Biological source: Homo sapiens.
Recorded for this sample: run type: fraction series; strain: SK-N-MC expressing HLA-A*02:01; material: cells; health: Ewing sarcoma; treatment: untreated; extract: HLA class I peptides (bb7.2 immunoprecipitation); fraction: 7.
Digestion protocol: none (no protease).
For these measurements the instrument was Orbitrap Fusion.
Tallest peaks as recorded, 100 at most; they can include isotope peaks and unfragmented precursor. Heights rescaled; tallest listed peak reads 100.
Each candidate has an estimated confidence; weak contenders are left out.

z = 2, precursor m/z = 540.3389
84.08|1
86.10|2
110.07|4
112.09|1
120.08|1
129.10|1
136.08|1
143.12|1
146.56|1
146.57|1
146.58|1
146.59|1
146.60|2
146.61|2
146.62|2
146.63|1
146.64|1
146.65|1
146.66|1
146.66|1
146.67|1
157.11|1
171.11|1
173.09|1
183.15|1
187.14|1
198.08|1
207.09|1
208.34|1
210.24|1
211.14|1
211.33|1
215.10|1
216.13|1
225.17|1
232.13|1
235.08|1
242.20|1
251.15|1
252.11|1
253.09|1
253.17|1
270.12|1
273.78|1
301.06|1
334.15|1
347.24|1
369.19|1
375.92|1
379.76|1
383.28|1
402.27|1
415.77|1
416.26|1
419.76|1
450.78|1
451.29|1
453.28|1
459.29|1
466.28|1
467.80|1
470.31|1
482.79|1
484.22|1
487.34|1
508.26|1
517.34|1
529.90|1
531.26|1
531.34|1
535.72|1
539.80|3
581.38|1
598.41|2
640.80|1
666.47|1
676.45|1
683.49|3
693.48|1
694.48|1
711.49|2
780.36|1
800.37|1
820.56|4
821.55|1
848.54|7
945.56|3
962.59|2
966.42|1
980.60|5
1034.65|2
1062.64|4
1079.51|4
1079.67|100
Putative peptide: RLLSKIHNV
Conf.: confident
Formula: C48H86N16O12; Calculated monoisotopic mass: 1078.6611 Da; Precursor mass error: +2.0 ppm; Matched intensity: 76%; Cleavages seen: 6 of 8; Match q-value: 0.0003; Source protein: DNA mismatch repair protein Msh6 (MSH6, P52701); Measured neutral mass: 1078.663 Da; Order not shown by the fragments: R1-L3
Ions assigned: K-NH3 immonium 84.08; L/I immonium 86.10; H immonium 110.07; R-NH3 immonium 112.09; y2-NH3 215.10; y2 232.13; a2 242.20; b2-NH3 253.17; b6-H2O++ 347.24; y3 369.19; b3 383.28; b7-H2O++ 415.77; b7-NH3++ 416.26; b4-NH3 453.28; b4 470.31; p-H2O++ 531.34; b5-NH3 581.38; b5 598.41; a6 683.49; b6-H2O 693.48; b6-H2O 13C 694.48; b6 711.49; a7 820.56; b7 848.54; b8-NH3 945.56; b8 962.59; p 1079.67